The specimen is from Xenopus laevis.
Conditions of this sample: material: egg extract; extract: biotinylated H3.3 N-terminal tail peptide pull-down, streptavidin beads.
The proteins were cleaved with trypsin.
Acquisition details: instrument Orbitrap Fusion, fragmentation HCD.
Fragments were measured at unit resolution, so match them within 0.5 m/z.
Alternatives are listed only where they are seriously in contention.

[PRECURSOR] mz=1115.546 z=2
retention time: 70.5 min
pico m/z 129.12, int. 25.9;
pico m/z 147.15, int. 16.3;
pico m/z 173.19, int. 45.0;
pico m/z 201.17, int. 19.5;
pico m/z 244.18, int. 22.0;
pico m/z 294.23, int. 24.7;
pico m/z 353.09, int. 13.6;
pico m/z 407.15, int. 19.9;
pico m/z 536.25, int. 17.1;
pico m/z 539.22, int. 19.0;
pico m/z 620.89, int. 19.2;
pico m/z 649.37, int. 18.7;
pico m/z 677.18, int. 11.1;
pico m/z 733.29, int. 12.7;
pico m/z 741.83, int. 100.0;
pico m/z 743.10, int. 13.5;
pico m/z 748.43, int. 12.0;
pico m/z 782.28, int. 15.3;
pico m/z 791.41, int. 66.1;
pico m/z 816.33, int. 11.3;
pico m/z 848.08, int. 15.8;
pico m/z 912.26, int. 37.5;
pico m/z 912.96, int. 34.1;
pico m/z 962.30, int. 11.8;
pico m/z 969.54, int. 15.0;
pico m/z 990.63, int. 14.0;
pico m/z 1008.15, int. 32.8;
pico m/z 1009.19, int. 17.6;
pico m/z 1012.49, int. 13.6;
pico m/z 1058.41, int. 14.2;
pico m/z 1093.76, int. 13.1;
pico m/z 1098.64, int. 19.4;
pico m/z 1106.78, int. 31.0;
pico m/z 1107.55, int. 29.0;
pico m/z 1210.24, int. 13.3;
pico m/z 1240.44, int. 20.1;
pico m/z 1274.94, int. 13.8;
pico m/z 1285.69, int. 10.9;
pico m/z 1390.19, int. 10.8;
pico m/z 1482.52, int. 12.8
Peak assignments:
147.15,y1 +K
294.23,y2 +F
536.25,y4 +EI
649.37,y5 +L
748.43,y6 +V
990.63,y8 +LE
1008.15,y17^2+
1058.41,y18^2+ +T
353.09,b3 +NTH
539.22,b5 +AD
962.30,b9
1240.44,b11 +YD
620.89,b11^2+
1482.52,b13 +LE
741.83,b13^2+
791.41,b14^2+ +V
848.08,b15^2+ +L
912.26,b16^2+ +E
129.12,y1-H2O
407.15,b4-NH3 or y3
1106.78,precursor-H2O^2+
Putative peptide: NTHADTHNAYDLEVLEIFK
Conf.: secure, 99%
Modifications: none
Chemical formula: C99H148N26O33
Theoretical neutral mass: 2229.0702 Da